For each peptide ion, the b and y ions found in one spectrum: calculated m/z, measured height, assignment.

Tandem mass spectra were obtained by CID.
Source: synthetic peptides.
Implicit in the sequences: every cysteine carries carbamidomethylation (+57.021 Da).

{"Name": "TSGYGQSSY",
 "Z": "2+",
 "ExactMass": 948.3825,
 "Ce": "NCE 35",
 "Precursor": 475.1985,
 "data": {"182.08": [28, "y1"], "189.09": [1, "b2"], "246.11": [1, "b3"], "269.11": [8, "y2"], "356.15": [49, "y3"], "409.17": [11, "b4"], "466.19": [100, "b5"], "484.20": [2, "y4"], "541.23": [10, "y5"], "594.25": [50, "b6"], "681.28": [6, "b7"], "704.29": [1, "y6"], "761.31": [1, "y7"], "768.32": [27, "b8"]}}

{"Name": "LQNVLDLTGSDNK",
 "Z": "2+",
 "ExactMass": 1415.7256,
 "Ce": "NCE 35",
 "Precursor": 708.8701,
 "data": {"242.15": [21, "b2"], "261.16": [6, "y2"], "311.15": [1, "y6 2+"], "356.19": [15, "b3"], "376.18": [4, "y3"], "425.20": [1, "y8 2+"], "455.26": [27, "b4"], "463.21": [8, "y4"], "520.24": [37, "y5"], "531.28": [1, "y10 2+"], "568.35": [16, "b5"], "588.30": [2, "y11 2+"], "621.28": [38, "y6"], "652.33": [10, "y12 2+"], "683.37": [15, "b6"], "734.37": [25, "y7"], "796.46": [11, "b7"], "849.39": [58, "y8"], "897.50": [13, "b8"], "954.53": [4, "b9"], "962.48": [100, "y9"], "1041.56": [3, "b10"], "1061.55": [18, "y10"], "1156.58": [8, "b11"], "1175.59": [70, "y11"], "1270.63": [3, "b12"], "1303.65": [1, "y12"]}}

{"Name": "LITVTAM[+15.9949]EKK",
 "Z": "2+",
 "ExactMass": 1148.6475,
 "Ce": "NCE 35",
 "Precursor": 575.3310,
 "data": {"227.18": [16, "b2"], "275.21": [13, "y2"], "311.67": [1, "y5 2+"], "328.22": [10, "b3"], "362.19": [2, "y6 2+"], "404.25": [2, "y3"], "411.72": [2, "y7 2+"], "427.29": [2, "b4"], "462.25": [100, "y8 2+"], "502.28": [2, "b9 2+"], "518.79": [14, "y9 2+"], "528.34": [3, "b5"], "551.29": [6, "y4"], "599.38": [1, "b6"], "622.32": [14, "y5"], "723.37": [49, "y6"], "746.41": [1, "b7"], "822.44": [23, "y7"], "875.45": [12, "b8"], "923.49": [90, "y8"], "1003.55": [8, "b9"], "1036.57": [1, "y9"]}}

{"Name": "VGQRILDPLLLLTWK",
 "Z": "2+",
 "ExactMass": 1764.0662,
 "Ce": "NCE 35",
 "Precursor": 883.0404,
 "data": {"285.16": [1, "b3"], "333.19": [4, "y2"], "391.73": [1, "b7 2+"], "434.24": [6, "y3"], "440.26": [1, "b8 2+"], "441.26": [2, "b4"], "492.32": [1, "y8 2+"], "496.80": [4, "b9 2+"], "547.32": [6, "y4"], "549.83": [1, "y9 2+"], "553.34": [12, "b10 2+"], "554.34": [2, "b5"], "606.37": [1, "y10 2+"], "609.88": [8, "b11 2+"], "660.41": [7, "y5"], "662.92": [1, "y11 2+"], "666.42": [2, "b12 2+"], "667.42": [5, "b6"], "716.95": [4, "b13 2+"], "740.97": [1, "y12 2+"], "773.49": [3, "y6"], "782.45": [100, "b7"], "805.00": [1, "y13 2+"], "809.99": [1, "b14 2+"], "833.51": [1, "y14 2+"], "879.50": [1, "b8"], "886.58": [1, "y7"], "983.63": [72, "y8"], "992.59": [7, "b9"], "1098.66": [4, "y9"], "1105.67": [18, "b10"], "1211.74": [3, "y10"], "1218.76": [15, "b11"], "1324.82": [2, "y11"], "1331.84": [18, "b12"], "1432.89": [13, "b13"], "1480.93": [1, "y12"], "1618.97": [4, "b14"]}}